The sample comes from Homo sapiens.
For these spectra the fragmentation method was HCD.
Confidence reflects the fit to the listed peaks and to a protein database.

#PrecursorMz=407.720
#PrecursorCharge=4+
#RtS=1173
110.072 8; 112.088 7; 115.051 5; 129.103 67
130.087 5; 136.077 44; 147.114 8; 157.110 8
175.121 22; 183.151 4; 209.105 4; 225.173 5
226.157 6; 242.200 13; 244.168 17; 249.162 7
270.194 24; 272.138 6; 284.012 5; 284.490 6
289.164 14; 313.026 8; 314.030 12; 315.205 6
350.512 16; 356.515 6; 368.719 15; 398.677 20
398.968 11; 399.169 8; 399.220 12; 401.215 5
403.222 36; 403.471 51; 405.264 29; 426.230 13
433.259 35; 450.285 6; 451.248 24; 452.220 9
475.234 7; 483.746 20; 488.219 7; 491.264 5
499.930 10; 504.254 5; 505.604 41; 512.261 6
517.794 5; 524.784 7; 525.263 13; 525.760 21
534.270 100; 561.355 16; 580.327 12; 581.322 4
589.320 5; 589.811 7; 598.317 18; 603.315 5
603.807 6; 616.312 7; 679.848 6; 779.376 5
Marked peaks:
112.088 imm. R-NH3
136.077 imm. Y
157.110 y1-H2O
175.121 y1
242.200 a2
270.194 b2
272.138 y2-NH3
284.490 y6 3+
289.164 y2
356.515 y8 3+
403.222 precursor-H2O 4+
403.471 precursor-NH3 4+
405.264 a3
426.230 y6 2+
433.259 b3
475.234 y7-NH3 2+
483.746 y7 2+
491.264 y11 3+
524.784 b8 2+
525.263 y8-H2O 2+
525.760 y8-NH3 2+
534.270 y8 2+
561.355 b4
580.327 y4
598.317 y9 2+
679.848 y10 2+
Candidate: RIYKTDRDKYNR
Match confidence: 0.90
Modified residues: none
Intensity explained: 57%
Bond coverage: 9 of 11
Neutral mass: 1626.851 Da